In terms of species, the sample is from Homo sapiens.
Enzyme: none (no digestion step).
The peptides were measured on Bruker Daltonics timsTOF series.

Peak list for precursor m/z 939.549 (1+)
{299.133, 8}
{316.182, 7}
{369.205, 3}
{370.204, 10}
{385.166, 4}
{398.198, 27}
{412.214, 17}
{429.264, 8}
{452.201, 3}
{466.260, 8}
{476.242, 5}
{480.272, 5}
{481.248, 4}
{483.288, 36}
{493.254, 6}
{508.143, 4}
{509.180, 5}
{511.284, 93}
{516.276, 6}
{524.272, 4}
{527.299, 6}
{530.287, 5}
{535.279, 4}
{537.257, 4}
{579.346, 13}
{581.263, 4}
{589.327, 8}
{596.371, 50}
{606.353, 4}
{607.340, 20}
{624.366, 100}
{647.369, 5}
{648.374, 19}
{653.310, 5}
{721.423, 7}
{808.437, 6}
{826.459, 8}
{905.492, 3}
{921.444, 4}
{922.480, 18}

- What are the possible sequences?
  1. LPSNVLPSL, 0.90
2. LPNVSLPSI, 0.05

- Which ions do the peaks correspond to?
  316.182 y3; 429.264 y4; 826.459 y8; 412.214 b4; 511.284 b5; 624.366 b6; 721.423 b7; 808.437 b8; 606.353 b6-H2O; 607.340 b6-NH3; 483.288 a5; 596.371 a6; 299.133 int(PSN); 398.198 int(PSNV)

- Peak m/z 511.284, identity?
  At m/z 511.284 the ion is b5, which denotes the first 5 residues (LPSNV), charge 1+.

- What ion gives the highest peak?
  For m/z 624.366, the assignment is b6: the first 6 residues (LPSNVL), charge 1+.

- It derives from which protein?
  Deoxyribonuclease-1-like 1 (DNASE1L1, P49184), residues 134 to 142.

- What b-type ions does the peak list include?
  b4, b5, b6, b7 and b8.